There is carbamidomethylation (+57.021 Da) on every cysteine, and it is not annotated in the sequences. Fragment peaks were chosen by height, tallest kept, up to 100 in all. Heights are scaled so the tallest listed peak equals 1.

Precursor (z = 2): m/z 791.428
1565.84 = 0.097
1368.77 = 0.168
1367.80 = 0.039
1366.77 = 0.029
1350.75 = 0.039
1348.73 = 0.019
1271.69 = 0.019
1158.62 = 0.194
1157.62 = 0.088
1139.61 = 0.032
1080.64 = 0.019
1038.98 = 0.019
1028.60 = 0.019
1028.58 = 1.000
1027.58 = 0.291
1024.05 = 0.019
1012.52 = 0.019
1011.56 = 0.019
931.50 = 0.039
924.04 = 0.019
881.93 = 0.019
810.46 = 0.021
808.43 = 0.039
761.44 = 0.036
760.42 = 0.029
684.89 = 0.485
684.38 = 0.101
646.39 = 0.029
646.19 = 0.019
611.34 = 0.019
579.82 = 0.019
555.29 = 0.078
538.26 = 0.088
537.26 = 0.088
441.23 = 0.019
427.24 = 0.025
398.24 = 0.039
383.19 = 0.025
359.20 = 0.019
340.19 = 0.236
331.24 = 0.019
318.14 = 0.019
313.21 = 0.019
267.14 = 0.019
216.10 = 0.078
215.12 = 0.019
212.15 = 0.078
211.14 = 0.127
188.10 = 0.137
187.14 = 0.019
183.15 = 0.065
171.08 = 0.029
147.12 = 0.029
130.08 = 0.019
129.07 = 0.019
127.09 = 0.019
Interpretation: NTPLEPGLDLNSIAK
Chance of being right: 0.90
Molecular formula: C69H116N18O24
Calculated monoisotopic mass: 1580.8410 Da
Intensity explained: 21%
Cleavages seen: 5 of 14
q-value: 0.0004
Measured neutral mass: 1580.841 Da
Order not shown by the fragments: N1-T2, P3-E5, P6-L8, D9-S12, I13-A14
Annotated peaks:
y1 147.12
a2 188.10
b2 216.10
y3 331.24
b5-H2O 537.26
b5-NH3 538.26
b5 555.29
y7 760.42
y10 1027.58
y11-NH3 1139.61
y13-H2O 1348.73
y13 1366.77

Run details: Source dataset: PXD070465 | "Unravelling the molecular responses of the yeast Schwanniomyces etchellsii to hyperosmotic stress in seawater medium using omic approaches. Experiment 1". Conditions of this sample: organism: Schwanniomyces etchellsii; strain: CECT 11406; material: yeast cells. Proteins were subjected to digestion with trypsin. The mass spectrometer was TripleTOF 6600+.